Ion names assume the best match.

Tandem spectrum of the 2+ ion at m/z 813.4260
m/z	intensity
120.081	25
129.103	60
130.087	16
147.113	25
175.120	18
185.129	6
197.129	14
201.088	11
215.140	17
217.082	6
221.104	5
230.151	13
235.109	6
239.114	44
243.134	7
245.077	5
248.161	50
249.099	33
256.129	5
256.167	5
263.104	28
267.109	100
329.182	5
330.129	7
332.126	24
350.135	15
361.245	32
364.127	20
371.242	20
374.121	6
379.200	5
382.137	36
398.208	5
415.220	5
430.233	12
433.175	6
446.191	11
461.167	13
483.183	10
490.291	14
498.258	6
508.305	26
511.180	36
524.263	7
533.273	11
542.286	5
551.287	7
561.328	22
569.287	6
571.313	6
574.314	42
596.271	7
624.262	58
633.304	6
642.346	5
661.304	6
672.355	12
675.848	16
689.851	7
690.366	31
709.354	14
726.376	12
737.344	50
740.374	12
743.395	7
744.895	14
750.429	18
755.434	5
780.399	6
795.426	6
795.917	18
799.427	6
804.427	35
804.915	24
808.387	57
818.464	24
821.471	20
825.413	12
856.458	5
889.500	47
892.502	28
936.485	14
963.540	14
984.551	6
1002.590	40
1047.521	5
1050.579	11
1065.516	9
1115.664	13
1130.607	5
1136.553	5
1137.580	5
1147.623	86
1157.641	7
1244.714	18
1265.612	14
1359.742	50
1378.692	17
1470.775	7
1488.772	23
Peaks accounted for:
m/z 147.113: y1 +K
m/z 248.161: y2 +T
m/z 361.245: y3 +L
m/z 490.291: y4 +E
m/z 561.328: y5 +A
m/z 690.366: y6 +E
m/z 818.464: y7 +K
m/z 889.500: y8 +A
m/z 1002.590: y9 +L
m/z 1115.664: y10 +L
m/z 1244.714: y11 +E
m/z 1359.742: y12 +D
m/z 1488.772: y13 +E
m/z 744.895: y13++
m/z 267.109: b2 +HE
m/z 382.137: b3 +D
m/z 511.180: b4 +E
m/z 624.262: b5 +L
m/z 737.344: b6 +L
m/z 808.387: b7 +A
m/z 936.485: b8 +K
m/z 1065.516: b9 +E
m/z 533.273: b9++
m/z 1136.553: b10 +A
m/z 1265.612: b11 +E
m/z 633.304: b11++
m/z 1378.692: b12 +L
m/z 689.851: b12++
m/z 740.374: b13++ +T
m/z 129.103: y1-H2O
m/z 130.087: y1-NH3
m/z 230.151: y2-H2O
m/z 672.355: y6-H2O
m/z 1470.775: y13-H2O
m/z 249.099: b2-H2O
m/z 364.127: b3-H2O
m/z 1047.521: b9-H2O
m/z 524.263: b9-H2O++
m/z 239.114: a2
m/z 483.183: a4
m/z 596.271: a5
m/z 709.354: a6
m/z 804.427: precursor-H2O++
m/z 804.915: precursor-NH3++
m/z 185.129: internal LA
m/z 197.129: internal LT-H2O
m/z 201.088: internal EA
m/z 215.140: internal LT
m/z 217.082: internal ED-CO
m/z 243.134: internal EL
m/z 245.077: internal ED
m/z 329.182: internal AKE
m/z 330.129: internal EAE
m/z 374.121: internal EDE
m/z 415.220: internal AELT
Best hit: HEDELLAKEAELTK
Chance of being right: 0.99
Modifications: none; Monoisotopic mass: 1624.8308 Da; Precursor error: +4.1 ppm; Matched intensity: 67%; Bond coverage: 13 of 13; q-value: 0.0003; Protein match: Myosin-9 (Myh9, Q8VDD5); Residues: 843-856; Taxon: Mus musculus; Stretches of unproven order: none

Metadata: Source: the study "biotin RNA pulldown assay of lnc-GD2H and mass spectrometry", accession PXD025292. Species of origin: Mus musculus. Sample conditions: strain: C2C12; material: myoblast cell protein extract; treatment: biotinylated lnc-GD2H RNA pulldown; extract: streptavidin RNA pulldown, excised gel band. Cleavage enzyme: trypsin. The instrument used was Q Exactive.